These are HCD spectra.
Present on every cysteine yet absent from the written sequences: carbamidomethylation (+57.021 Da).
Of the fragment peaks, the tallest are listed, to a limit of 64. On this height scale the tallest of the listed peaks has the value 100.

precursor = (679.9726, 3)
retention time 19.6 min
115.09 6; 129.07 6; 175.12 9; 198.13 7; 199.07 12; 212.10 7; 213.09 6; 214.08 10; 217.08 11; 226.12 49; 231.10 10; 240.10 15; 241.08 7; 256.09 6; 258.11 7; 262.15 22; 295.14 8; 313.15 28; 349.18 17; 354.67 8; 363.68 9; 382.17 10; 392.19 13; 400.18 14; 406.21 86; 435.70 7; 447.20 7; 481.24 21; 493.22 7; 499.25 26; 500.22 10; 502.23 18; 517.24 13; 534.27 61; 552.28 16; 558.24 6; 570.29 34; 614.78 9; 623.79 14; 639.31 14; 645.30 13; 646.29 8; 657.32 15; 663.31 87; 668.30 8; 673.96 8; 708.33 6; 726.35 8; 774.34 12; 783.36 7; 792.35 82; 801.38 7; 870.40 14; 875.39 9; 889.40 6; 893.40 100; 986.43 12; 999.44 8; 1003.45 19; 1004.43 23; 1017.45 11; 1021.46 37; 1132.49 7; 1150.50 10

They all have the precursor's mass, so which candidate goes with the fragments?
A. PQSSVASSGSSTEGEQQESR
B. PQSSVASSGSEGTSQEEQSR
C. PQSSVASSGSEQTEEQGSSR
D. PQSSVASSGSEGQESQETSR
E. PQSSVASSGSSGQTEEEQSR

Candidate C. The matched b and y ions number 10 for A, 12 for B, 19 for C, 12 for D and 10 for E.

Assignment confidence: almost certain
Fragment annotation: 175.12 is y1 | 198.13 is a2 | 199.07 is SE-H2O internal | 213.09 is TE-H2O internal | 217.08 is SE internal | 226.12 is b2 | 231.10 is TE internal | 240.10 is EQ-H2O internal | 258.11 is EQ internal | 262.15 is y2 | 295.14 is b3-H2O | 313.15 is b3 | 349.18 is y3 | 382.17 is b4-H2O | 400.18 is b4 | 406.21 is y4 | 447.20 is y8++ | 481.24 is b5-H2O | 499.25 is b5 | 502.23 is y9-H2O++ | 517.24 is y5-NH3 | 534.27 is y5 | 552.28 is b6-H2O | 570.29 is b6 | 639.31 is b7-H2O | 645.30 is y6-H2O | 657.32 is b7 | 663.31 is y6 | 673.96 is p-H2O+++ | 726.35 is b8-H2O | 774.34 is y7-H2O | 783.36 is b9-H2O | 792.35 is y7 | 801.38 is b9 | 870.40 is b10-H2O | 875.39 is y8-H2O | 893.40 is y8 | 999.44 is b11-H2O | 1003.45 is y9-H2O | 1004.43 is y9-NH3 | 1017.45 is b11 | 1021.46 is y9 | 1132.49 is y10-H2O | 1150.50 is y10